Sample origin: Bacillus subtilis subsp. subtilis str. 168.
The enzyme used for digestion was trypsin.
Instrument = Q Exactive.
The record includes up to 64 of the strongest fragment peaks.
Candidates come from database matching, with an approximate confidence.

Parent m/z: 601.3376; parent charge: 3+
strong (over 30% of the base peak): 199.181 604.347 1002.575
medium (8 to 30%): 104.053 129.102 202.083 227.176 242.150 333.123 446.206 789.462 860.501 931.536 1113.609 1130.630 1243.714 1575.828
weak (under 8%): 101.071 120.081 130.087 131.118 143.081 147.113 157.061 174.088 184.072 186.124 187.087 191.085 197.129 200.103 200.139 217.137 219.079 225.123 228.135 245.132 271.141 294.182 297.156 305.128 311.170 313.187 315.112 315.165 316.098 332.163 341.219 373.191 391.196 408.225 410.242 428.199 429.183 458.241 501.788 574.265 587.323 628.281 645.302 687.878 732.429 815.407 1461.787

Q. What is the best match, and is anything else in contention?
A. IINSMLQAAAGKPVNFK (confidence 99%)

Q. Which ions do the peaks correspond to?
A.
ion	m/z
Q immonium	101.071
M immonium	104.053
F immonium	120.081
y1-H2O	129.102
y1-NH3	130.087
int(AA)	143.081
y1	147.113
int(NS-CO)	174.088
int(NS-H2O)	184.072
int(GK)	186.124
int(SM-CO)	191.085
int(PV)	197.129
a2	199.181
int(QA)	200.103
int(IN-CO)	200.139
int(NS)	202.083
int(ML-CO)	217.137
int(SM)	219.079
b2	227.176
int(IN)	228.135
int(LQ)	242.150
int(ML)	245.132
int(QAA)	271.141
y2	294.182
int(INS-H2O)	297.156
int(PVN)	311.170
int(LQA)	313.187
int(NSM-H2O)	315.112
int(INS)	315.165
int(SML)	332.163
int(NSM)	333.123
b3	341.219
int(MLQ)	373.191
y3-NH3	391.196
y3	408.225
b4-H2O	410.242
int(INSM)	446.206
int(PVNF)	458.241
y10^2	501.788
y5-NH3	587.323
y5	604.347
y13^2	687.878
y7	789.462
y8	860.501
y9	931.536
y10	1002.575
y11-NH3	1113.609
y11	1130.630
y12	1243.714
y14	1461.787
y15	1575.828

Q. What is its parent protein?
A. Global transcriptional regulator CodY (codY, P39779), residues 9 to 25.

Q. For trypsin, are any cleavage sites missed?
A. Missed sites: 0.